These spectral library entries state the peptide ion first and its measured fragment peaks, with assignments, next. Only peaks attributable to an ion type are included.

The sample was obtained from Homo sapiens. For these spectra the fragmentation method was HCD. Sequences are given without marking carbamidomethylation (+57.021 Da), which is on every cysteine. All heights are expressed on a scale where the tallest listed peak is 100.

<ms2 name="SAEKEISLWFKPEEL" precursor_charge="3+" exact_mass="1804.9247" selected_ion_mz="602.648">
<mz>131.082 132.102 159.077 159.091 199.108 227.102 243.134 276.171 306.160 334.154 356.145 416.213 466.231 469.229 484.239 487.239 545.256 615.336 658.339 727.360 745.371 762.401 830.460 840.445 858.455 948.480 1044.533</mz>
<intensity>12 26 11 100 6 19 29 10 9 8 24 6 18 11 10 57 14 28 18 24 37 47 6 13 32 26 8</intensity>
<label>"a2" "y1" "b2" "immonium W" "int(PE-CO)" "int(PE)" "y2-H2O" "int(FK)" "int(WF-CO)" "int(WF)" "int(PEE)" "b4" "y7-NH3^2" "y4-H2O" "int(KPEE)" "y4" "b5" "y5" "b6" "b7-H2O" "b7" "y6" "a8" "b8-H2O" "b8" "y7" "b9"</label>
</ms2>
How sure: very strong, 99%